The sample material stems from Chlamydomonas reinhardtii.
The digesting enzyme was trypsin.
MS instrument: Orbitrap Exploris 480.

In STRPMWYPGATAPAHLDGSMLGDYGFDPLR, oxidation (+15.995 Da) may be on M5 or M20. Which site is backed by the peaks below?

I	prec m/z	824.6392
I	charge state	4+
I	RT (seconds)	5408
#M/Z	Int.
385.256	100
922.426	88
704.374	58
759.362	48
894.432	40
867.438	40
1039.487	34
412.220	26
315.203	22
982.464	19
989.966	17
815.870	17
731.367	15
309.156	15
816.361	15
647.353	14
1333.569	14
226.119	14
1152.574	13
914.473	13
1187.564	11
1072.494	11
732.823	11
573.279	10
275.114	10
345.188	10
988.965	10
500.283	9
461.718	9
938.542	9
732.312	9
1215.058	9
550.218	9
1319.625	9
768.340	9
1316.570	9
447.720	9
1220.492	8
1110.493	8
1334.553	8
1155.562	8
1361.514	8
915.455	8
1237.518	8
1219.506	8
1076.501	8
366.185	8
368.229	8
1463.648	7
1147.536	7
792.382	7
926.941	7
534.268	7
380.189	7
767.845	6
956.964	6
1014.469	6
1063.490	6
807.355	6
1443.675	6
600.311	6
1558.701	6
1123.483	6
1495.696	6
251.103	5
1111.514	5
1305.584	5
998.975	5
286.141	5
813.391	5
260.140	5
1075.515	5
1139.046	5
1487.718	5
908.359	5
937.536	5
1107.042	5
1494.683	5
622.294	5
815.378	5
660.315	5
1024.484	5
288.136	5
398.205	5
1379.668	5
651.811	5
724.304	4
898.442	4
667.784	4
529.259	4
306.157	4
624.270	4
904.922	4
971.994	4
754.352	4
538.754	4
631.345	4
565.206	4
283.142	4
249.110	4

Site: M20. Peptide: STRPMWYPGATAPAHLDGSM(ox)LGDYGFDPLR. When tested against b6 at 759.362, b7 at 922.426 and y23++ at 1187.564, the placement at M20 holds and the placement at M5 does not.

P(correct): 99%
Peak labels: 226.119 int(PGA), 286.141 int(LDG), 306.157 int(PAH), 345.188 b3, 368.229 y3-NH3, 380.189 b6++, 385.256 y3, 398.205 int(PGATA), 461.718 b7++, 500.283 y4, 534.268 int(PAHLD), 538.754 b9++, 573.279 b5, 647.353 y5, 660.315 b12++, 704.374 y6, 731.367 a6, 759.362 b6, 867.438 y7, 894.432 a7, 904.922 y16++, 922.426 b7, 926.941 b17++, 956.964 y18-CH4SO++, 982.464 y8, 988.965 y18++, 989.966 b19-H2O++, 998.975 b19++, 1024.484 y19++, 1039.487 y9, 1063.490 b20-H2O++, 1072.494 b20++, 1076.501 b9, 1107.042 y22-CH4SO++, 1139.046 y22++, 1147.536 b10, 1152.574 y10, 1155.562 y23-CH4SO++, 1187.564 y23++, 1215.058 b23++, 1319.625 b12, 1379.668 y13-CH4SO, 1443.675 y13, 1487.718 b14, 1494.683 y14-CH4SO, 1495.696 y14-CH4SO M+1, 1558.701 y14